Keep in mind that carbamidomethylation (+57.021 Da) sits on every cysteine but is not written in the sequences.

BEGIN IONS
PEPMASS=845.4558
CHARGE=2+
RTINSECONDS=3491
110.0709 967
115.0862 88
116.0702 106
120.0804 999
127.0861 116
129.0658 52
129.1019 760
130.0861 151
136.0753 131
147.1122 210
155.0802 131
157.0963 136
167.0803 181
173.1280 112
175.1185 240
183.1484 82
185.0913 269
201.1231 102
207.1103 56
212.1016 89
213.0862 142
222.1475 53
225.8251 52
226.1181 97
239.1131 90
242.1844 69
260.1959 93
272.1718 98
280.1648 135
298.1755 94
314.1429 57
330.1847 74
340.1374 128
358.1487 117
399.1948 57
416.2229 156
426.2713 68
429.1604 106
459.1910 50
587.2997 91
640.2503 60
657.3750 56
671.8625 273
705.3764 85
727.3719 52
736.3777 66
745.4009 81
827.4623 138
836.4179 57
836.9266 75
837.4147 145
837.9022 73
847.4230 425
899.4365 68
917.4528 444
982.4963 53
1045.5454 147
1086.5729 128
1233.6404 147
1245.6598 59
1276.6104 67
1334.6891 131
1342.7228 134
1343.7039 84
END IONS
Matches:
- LSFPSIKPDTDQTLK | very high, 99%
Modifications: none
Theoretical neutral mass: 1688.8985 Da
Matched intensity: 46%
Backbone bonds with an ion: 9 of 14
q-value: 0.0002
Neutral mass: 1688.897 Da
Order not shown by the fragments: L1-S2, S5-I6, P8-D9, D11-T13
Peak identities:
120.0804 imm F
129.1019 y1-18
130.0861 y1-17
147.1122 y1
173.1280 a2
201.1231 b2
242.1844 y2-18
260.1959 y2
280.1648 int PSI-18
298.1755 int PSI
330.1847 b3-18
426.2713 int PSIK
429.1604 int PDTD
587.2997 y5-17
671.8625 y12^2
705.3764 y6
745.4009 y13^2
899.4365 y8-18
917.4528 y8
1045.5454 y9
1086.5729 b10
1245.6598 y11
1342.7228 y12
Probably mixed in: GYHTFCVGLGAIPSGR/2 at m/z 846.41, with y1 175.1185, b3 358.1487, y4 416.2229, y12 1233.6404, b12 1276.6104, y13 1334.6891

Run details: Organism: Homo sapiens. Sample conditions: strain: Expi293F; material: purified recombinant PBAF complex bound to acetylated nucleosome; treatment: DSS cross-linking with ADP-BeF3. The proteins had been digested by trypsin. Instrument = Q Exactive; fragmentation = HCD.